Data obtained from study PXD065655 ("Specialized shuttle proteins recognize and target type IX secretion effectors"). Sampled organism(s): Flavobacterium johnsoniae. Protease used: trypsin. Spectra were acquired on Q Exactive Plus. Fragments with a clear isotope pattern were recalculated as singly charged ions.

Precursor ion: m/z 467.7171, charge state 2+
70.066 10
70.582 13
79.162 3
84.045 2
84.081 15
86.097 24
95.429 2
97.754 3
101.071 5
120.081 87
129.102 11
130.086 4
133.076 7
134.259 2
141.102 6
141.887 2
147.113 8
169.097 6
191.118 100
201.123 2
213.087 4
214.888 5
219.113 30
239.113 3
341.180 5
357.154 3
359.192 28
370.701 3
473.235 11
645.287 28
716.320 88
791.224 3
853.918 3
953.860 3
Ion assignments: 147.113 y1, 359.192 y3, 473.235 y4, 645.287 y6, 716.320 y7, 219.113 b2, 129.102 y1-H2O, 130.086 y1-NH3, 341.180 y3-H2O, 191.118 a2, 213.087 PD internal, 70.066 imm. P, 84.081 imm. K-NH3, 120.081 imm. F
Ranked matches:
  AFAGDNPDK	99%
Chemical formula: C40H59N11O15 | Precursor mass error: +0.5 ppm | Matched intensity: 81% | Backbone bonds with an ion: 5 of 8